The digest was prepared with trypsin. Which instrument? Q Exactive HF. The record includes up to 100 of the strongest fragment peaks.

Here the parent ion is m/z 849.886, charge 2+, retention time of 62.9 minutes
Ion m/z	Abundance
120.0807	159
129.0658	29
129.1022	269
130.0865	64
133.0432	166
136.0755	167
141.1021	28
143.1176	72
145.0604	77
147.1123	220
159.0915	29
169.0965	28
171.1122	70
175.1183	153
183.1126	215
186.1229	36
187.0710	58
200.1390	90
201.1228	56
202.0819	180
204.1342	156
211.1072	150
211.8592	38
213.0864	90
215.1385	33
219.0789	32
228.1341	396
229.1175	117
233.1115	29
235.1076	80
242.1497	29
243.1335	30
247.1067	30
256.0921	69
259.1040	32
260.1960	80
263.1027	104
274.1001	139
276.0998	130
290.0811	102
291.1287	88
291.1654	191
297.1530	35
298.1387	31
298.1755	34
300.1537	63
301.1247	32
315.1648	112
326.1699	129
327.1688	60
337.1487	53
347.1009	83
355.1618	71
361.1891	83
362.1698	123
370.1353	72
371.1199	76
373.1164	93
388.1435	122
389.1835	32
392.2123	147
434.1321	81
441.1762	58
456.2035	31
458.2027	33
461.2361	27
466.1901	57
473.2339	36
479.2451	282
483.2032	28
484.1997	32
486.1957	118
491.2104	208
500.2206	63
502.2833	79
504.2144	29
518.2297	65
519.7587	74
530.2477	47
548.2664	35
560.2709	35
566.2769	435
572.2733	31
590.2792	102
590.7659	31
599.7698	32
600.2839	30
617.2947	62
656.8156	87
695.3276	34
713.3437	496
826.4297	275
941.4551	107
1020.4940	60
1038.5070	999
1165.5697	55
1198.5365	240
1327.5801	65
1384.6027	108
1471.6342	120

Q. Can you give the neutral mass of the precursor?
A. Taking the proton mass 1.00728 off the m/z and then multiplying by 2 gives 1697.757 Da.

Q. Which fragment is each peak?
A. y1 +K (147.1123), y2 +G (204.1342), y3 +S (291.1654), y4 +T (392.2123), y5 +S (479.2451), y6 +S (566.2769), y7 +F (713.3437), y8 +I (826.4297), y9 +D (941.4551), y10 +P (1038.5070), y10 2+ (519.7587), y11 +C(cam) (1198.5365), y11 2+ (599.7698), y12 +E (1327.5801), y13 +G (1384.6027), y14 +S (1471.6342), b2 +LN (228.1341), b3 +S (315.1648), y1-H2O (129.1022), y1-NH3 (130.0865), y2-H2O (186.1229), y5-H2O (461.2361), y6-H2O (548.2664), y7-H2O (695.3276), y10-H2O (1020.4940), y11-H2O 2+ (590.7659), b2-NH3 (211.1072), b3-H2O (297.1530), b3-NH3 (298.1387), b4-NH3 (355.1618), b5-NH3 (484.1997), a2 (200.1390), SG internal (145.0604), GE internal (187.0710), DI-CO internal (201.1228), NS internal (202.0819), PD internal (213.0864), DI internal (229.1175), FS internal (235.1076), SGE-H2O internal (256.0921), NSG internal (259.1040), SGE internal (274.1001), EC(cam) internal (290.0811), PDI internal (326.1699), GEC(cam) internal (347.1009), C(cam)PD internal (373.1164), NSGE internal (388.1435), SGEC(cam) internal (434.1321), PDIFS internal (560.2709), Imm-F (120.0807), Imm-C(cam) (133.0432)

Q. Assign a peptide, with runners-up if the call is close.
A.
* LNSGEC(cam)PDIFSSTSGK: near certain, 99%

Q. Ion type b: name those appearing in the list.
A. b2 and b3.